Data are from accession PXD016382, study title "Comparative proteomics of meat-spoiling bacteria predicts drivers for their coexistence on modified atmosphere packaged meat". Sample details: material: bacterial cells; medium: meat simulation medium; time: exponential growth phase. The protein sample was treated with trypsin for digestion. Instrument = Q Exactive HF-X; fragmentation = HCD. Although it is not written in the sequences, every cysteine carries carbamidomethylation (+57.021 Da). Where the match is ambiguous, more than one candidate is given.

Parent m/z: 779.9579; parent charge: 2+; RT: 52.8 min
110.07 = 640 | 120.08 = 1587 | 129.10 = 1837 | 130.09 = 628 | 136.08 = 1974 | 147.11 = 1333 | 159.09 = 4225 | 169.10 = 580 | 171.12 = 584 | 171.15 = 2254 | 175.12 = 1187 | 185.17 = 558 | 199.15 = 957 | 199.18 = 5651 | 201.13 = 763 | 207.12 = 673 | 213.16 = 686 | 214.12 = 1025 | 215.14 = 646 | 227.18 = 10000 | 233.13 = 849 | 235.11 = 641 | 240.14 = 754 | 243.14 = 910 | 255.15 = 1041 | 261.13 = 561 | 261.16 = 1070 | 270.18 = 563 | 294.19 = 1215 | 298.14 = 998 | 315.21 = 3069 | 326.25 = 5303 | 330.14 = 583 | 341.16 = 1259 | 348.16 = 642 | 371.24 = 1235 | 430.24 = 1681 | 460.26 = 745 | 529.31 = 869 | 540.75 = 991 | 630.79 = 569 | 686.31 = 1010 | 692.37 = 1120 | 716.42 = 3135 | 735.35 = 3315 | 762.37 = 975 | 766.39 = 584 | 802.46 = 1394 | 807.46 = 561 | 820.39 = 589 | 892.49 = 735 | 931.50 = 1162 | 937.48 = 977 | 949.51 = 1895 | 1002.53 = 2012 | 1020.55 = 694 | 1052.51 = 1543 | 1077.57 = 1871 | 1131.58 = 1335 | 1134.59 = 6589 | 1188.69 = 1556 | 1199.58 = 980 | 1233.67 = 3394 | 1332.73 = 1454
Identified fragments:
147.11 y1
315.21 y3
430.24 y4
529.31 y5
692.37 y6
892.49 y8
949.51 y9
1020.55 y10
1077.57 y11
1134.59 y12
1233.67 y13
1332.73 y14
227.18 b2
326.25 b3
129.10 y1-H2O
130.09 y1-NH3
201.13 y2-NH3
931.50 y9-H2O
1002.53 y10-H2O
199.18 a2
169.10 PA internal
171.15 VV-CO internal
185.17 IV-CO internal
199.15 VV internal
213.16 IV internal
214.12 VGG internal
136.08 imm Y
Top candidate: LIVVGGAGSLYVDPAK [secure]
PTMs: none | Theoretical neutral mass: 1557.8766 Da | Precursor error: +15.8 ppm | Cleavages seen: 12 of 15 | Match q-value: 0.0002 | Protein match: NAD(P)-dependent oxidoreductase (RAK27_11660, A0AAW9JXH1) | Position in protein: 96-111 | Protein's organism: Carnobacterium maltaromaticum
Looks chimeric with: ATWFDGVSAYAQGGK, 2+, precursor 779.38. Ions: y3 261.16, y5 460.26, y10 937.48, y11 1052.51, y12 1199.58